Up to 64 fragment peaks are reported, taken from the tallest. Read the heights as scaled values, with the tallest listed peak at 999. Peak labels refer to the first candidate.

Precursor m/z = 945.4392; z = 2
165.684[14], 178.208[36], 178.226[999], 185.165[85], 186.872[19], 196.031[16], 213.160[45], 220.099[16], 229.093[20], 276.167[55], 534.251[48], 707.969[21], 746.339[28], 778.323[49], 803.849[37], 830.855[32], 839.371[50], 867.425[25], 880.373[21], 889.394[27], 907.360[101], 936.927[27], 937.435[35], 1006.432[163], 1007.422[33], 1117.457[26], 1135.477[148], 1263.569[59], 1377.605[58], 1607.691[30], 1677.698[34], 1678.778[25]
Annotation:
mz,ion
276.167,y2
534.251,y4
778.323,y6
907.360,y7
1006.432,y8
1135.477,y9
1263.569,y10
1377.605,y11
746.339,y12(2+)
803.849,y13(2+)
839.371,y14(2+)
213.160,b2
1117.457,y9-H2O
830.855,y14-NH3(2+)
867.425,b8-NH3
185.165,a2
936.927,p-NH3(2+)
229.093,int. NN
937.435,p-NH3(2+) 13C
Best hit: LVADNNKEVEEDEETR 99%
PTMs: none | Mass error: -0.6 ppm | Explained intensity: 46% | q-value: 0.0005 | Termini: one end was not made by the enzyme

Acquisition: organism=Arabidopsis thaliana. Recorded for this sample: strain: Col-0; method: IP-MS, 140 min gradient, Orbitrap. Peptides were generated by digestion with trypsin. Fragmented by HCD.